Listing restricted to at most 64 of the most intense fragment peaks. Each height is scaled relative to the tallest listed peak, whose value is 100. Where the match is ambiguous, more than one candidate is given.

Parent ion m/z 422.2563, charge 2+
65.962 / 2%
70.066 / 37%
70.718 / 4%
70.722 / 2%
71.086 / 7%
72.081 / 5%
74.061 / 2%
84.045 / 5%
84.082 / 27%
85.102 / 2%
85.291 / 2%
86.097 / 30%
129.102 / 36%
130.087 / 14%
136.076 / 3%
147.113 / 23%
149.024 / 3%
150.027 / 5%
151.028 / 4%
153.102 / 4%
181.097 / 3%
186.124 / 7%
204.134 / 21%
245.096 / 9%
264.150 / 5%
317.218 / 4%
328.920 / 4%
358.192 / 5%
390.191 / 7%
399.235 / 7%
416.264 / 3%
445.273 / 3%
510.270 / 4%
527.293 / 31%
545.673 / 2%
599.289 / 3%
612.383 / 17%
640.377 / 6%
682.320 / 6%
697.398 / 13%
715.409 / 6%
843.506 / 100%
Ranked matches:
1. RIEQIGK | 95%
Modifications: none
Chemical formula: C36H66N12O11
Monoisotopic mass: 842.4974 Da
Share of listed intensity explained: 73%
Cleavages seen: 4 of 6
Observed mass: 842.498 Da
Annotated peaks:
| m/z | ion |
|---|---|
| 147.113 | y1 |
| 204.134 | y2 |
| 317.218 | y3 |
| 445.273 | y4 |
| 399.235 | b3 |
| 527.293 | b4 |
| 264.150 | b4++ |
| 640.377 | b5 |
| 697.398 | b6 |
| 129.102 | y1-H2O |
| 130.087 | y1-NH3 |
| 186.124 | y2-H2O |
| 510.270 | b4-NH3 |
| 612.383 | a5 |
| 843.506 | parent |
| 84.045 | immonium E-H2O |
| 84.082 | immonium K-NH3 |
| 86.097 | immonium L/I |

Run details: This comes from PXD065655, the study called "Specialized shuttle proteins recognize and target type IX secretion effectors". Sample source (organism): Flavobacterium johnsoniae. Digested with trypsin. Recorded on Q Exactive Plus. Processing: isotope clusters collapsed and converted to charge 1; other peaks left as measured.